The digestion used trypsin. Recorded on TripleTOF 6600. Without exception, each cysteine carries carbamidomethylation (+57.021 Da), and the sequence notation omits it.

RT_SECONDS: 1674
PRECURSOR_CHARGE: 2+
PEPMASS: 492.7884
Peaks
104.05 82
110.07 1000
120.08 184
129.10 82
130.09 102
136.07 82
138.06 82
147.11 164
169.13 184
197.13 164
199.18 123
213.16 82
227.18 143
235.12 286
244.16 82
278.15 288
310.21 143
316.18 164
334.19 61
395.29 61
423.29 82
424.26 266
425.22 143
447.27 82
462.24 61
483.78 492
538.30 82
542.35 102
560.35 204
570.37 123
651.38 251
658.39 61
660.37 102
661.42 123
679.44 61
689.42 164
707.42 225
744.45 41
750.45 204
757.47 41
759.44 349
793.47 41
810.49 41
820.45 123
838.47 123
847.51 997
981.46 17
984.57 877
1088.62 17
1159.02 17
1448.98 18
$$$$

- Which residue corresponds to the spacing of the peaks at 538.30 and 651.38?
  For a gap of 113.08, the match is leucine or isoleucine (L/I), with residue mass 113.08.

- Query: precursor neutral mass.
  Neutral mass = 2 × (m/z − 1.00728) = 983.562 Da.

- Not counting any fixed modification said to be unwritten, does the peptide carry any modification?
  Nope.

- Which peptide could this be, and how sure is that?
  HPVLLFMK
Probability correct: 0.99

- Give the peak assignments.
  147.11 y1
278.15 y2
425.22 y3
538.30 y4
651.38 y5
750.45 y6
847.51 y7
424.26 y7^2+
235.12 b2
334.19 b3
447.27 b4
560.35 b5
707.42 b6
838.47 b7
129.10 y1-H2O
130.09 y1-NH3
316.18 b3-H2O
542.35 b5-H2O
689.42 b6-H2O
820.45 b7-H2O
483.78 precursor-H2O^2+
984.57 precursor
169.13 internal PV-CO
197.13 internal PV
213.16 internal VL
310.21 internal PVL
423.29 internal PVLL
104.05 immonium M
110.07 immonium H
120.08 immonium F

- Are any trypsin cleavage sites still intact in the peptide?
  None present.

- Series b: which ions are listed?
  b2, b3, b4, b5, b6 and b7.

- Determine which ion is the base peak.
  For m/z 110.07, the assignment is immonium H: the immonium ion of histidine.